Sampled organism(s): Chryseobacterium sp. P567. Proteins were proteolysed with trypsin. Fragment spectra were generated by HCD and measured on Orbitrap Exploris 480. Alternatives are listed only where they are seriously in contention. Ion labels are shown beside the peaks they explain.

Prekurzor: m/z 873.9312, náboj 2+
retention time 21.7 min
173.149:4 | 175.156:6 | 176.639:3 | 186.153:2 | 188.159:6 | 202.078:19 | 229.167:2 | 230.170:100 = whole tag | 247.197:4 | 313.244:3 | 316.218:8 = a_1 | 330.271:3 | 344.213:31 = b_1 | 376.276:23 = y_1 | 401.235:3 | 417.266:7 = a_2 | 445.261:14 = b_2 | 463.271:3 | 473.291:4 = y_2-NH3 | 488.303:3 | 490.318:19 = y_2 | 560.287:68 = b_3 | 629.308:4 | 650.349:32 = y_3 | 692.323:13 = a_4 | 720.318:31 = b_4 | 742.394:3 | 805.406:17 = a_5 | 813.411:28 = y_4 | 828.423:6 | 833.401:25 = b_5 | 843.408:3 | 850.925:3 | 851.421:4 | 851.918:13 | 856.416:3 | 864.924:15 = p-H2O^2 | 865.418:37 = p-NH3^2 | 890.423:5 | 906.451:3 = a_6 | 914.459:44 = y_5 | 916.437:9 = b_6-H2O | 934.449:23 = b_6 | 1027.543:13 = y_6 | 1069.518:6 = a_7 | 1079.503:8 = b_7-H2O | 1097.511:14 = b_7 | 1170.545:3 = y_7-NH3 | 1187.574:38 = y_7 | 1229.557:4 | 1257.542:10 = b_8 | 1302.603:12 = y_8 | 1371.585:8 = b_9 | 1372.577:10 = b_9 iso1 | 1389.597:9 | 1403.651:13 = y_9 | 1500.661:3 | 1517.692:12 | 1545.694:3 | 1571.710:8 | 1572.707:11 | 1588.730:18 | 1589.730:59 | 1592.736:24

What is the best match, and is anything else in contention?
1. (+229.16)-NTDC(+57.02)ITYC(+57.02)NK(+229.16) (very high)

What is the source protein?
RagB/SusD family nutrient uptake outer membrane protein (EG352_00085, A0AAD0YP43, Chryseobacterium indologenes), residues 266 to 275.

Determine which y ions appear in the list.
y1, y2, y3, y4, y5, y6, y7, y8 and y9.

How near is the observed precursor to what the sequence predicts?
Expected m/z 873.9314; deviation -0.2 ppm.